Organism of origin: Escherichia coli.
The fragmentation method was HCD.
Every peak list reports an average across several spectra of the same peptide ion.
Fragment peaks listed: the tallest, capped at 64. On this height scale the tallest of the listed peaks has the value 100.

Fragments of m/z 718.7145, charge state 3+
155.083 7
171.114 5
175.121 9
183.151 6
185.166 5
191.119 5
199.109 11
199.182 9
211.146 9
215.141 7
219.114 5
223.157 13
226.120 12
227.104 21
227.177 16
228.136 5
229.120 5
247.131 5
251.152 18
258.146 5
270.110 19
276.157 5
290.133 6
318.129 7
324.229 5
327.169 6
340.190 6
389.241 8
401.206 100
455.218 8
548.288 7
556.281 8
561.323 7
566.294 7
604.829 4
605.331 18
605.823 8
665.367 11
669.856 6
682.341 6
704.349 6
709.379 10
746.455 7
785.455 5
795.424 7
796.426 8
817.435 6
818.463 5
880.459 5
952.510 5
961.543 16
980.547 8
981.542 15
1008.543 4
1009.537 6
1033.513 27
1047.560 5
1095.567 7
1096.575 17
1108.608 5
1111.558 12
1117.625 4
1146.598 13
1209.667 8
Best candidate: HLESVVTNKISEIEADLEK, probability 99%
Modifications: none | Chemical formula: C93H156N24O34 | Calculated mass: 2153.1216 Da | Cleavages seen: 10 of 18 | Residues whose order the peaks leave open: H1-L2, E3-V5, T7-N8, S11-E12, E14-D16, E18-K19
Fragment matches:
m/z 1033.513: y9
m/z 251.152: b2
m/z 1146.598: y10
m/z 223.157: a2
m/z 665.367: b6
m/z 389.241: y3
m/z 980.547: a9
m/z 566.294: b5
m/z 548.288: b5-H2O
m/z 561.323: b10 2+
m/z 704.349: y6
m/z 817.435: y7
m/z 258.146: y2-H2O
m/z 952.510: y17 2+
m/z 880.459: b8
m/z 276.157: y2
m/z 1008.543: b9